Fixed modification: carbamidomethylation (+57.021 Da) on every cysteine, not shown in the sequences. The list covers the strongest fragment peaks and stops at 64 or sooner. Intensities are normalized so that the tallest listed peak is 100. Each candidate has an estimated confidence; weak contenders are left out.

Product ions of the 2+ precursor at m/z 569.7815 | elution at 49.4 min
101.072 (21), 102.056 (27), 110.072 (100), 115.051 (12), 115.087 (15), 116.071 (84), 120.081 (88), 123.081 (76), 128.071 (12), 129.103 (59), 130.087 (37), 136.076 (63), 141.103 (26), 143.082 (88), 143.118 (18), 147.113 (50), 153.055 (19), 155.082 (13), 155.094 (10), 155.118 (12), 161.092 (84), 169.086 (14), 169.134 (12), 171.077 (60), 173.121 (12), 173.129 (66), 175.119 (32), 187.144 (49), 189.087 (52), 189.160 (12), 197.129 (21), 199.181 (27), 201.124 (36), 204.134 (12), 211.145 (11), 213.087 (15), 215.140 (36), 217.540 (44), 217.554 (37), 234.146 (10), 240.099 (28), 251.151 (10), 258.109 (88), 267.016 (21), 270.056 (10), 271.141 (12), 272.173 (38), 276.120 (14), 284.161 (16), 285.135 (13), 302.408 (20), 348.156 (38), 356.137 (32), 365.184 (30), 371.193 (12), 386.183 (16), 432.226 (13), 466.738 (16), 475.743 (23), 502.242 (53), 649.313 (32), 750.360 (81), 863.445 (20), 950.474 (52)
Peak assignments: {"Imm-H": 110.072, "Imm-F": 120.081, "y1-H2O": 129.103, "y1-NH3": 130.087, "y1": 147.113, "a2": 161.092, "b2-H2O": 171.077, "int SL-CO": 173.129, "int LT-CO": 187.144, "b2": 189.087, "int LT-H2O": 197.129, "int SL": 201.124, "int LT": 215.140, "b3-H2O": 258.109, "b3": 276.120, "int FH": 285.135, "y2-NH3": 348.156, "int HW(diox)": 356.137, "y2": 365.184, "b4-H2O": 371.193, "int TFH": 386.183, "y6(2+)": 432.226, "y7-H2O(2+)": 466.738, "y7(2+)": 475.743, "y3": 502.242, "y4": 649.313, "y5": 750.360, "y6": 863.445, "y7": 950.474}
Assignment: STSLTFHW(diox)K (0.90)
Modified residues: dioxidation on W8; Formula: C52H75N13O16; Calculated mass: 1137.5455 Da; Explained intensity: 59%; Cleavages seen: 7 of 8; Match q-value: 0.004; Source protein: Sentrin-specific protease 3 (SENP3, Q9H4L4); Location: 141-149; Protein's organism: Homo sapiens; Neutral mass: 1137.548 Da; Stretches of unproven order: S1-T2

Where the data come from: Sample organism: Homo sapiens. Recorded for this sample: strain: U2OS; material: cells; treatment: MG132 (proteasome inhibitor); dose: 10 µM; time: 4 h; medium: DMEM with 10% fetal bovine serum; extract: diGly (K-ε-GG) antibody enrichment; fraction: pool P1. Digest: trypsin. Measured on Q Exactive (HCD).